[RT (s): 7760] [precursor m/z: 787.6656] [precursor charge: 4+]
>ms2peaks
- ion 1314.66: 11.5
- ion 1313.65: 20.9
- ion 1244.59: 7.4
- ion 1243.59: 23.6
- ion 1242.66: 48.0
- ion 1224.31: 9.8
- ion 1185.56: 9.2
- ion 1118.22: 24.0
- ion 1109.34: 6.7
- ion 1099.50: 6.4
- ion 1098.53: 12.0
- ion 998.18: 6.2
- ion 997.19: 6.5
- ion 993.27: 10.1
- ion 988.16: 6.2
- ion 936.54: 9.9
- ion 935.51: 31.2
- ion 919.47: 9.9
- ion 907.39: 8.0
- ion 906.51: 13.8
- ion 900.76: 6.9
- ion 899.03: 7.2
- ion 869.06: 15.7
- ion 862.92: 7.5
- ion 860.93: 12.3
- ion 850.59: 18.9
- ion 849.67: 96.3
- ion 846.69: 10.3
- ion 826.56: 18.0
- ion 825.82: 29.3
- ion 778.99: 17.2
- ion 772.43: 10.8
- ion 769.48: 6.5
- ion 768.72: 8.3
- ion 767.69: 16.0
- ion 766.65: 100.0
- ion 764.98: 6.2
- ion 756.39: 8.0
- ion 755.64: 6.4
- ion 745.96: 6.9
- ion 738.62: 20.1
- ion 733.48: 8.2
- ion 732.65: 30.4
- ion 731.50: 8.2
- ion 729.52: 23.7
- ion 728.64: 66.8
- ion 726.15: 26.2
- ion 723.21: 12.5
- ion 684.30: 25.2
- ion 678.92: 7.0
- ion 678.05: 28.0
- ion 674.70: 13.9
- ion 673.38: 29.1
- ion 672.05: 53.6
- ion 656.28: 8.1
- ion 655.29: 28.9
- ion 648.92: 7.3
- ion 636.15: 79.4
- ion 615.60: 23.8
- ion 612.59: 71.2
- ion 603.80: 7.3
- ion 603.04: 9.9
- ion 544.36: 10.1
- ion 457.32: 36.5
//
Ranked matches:
- (tmt)-NK(tmt)PDSTQLILEHAGSYFDEIQQR: 0.99
Mods: a TMT 6/10/11-plex tag on the N-terminus and a TMT 6/10/11-plex tag on K2
Formula: C133[13C]8H221N35[15N]2O44
Calculated mass: 3146.6402 Da
Matched intensity: 60%
Bonds covered: 13 of 22
Protein match: Triple functional domain protein (TRIO, O75962)
Protein positions: 1389-1411
Species: Homo sapiens
Observed mass: 3146.633 Da
Order not shown by the fragments: N1-K2, P3-D4, S5-Q7, L10-E11, F17-D18, I20-R23
What each peak is:
  544.36 y4
  673.38 y5
  935.51 y7
  1098.53 y8
  1185.56 y9
  1242.66 y10
  1313.65 y11
  726.15 y12++
  1118.22 y19++
  745.96 y19+++
  1224.31 y21++
  457.32 b4++
  615.60 b7++
  672.05 b8++
  728.64 b9++
  849.67 b11++
  612.59 b12+++
  636.15 b13+++
  738.62 b16+++
  869.06 b19+++
  655.29 y5-H2O or b14+++
  684.30 b15+++ or b2-NH3
  936.54 y7 13C
  1099.50 y8 13C
  1243.59 y10 13C
  1314.66 y11 13C

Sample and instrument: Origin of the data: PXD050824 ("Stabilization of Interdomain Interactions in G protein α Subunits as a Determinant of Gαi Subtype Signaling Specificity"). The sample material stems from Homo sapiens. Proteolysis was carried out with trypsin. The mass spectrometer used was Orbitrap Fusion, with CID as the fragmentation method. Fragment tolerance: 0.5 m/z.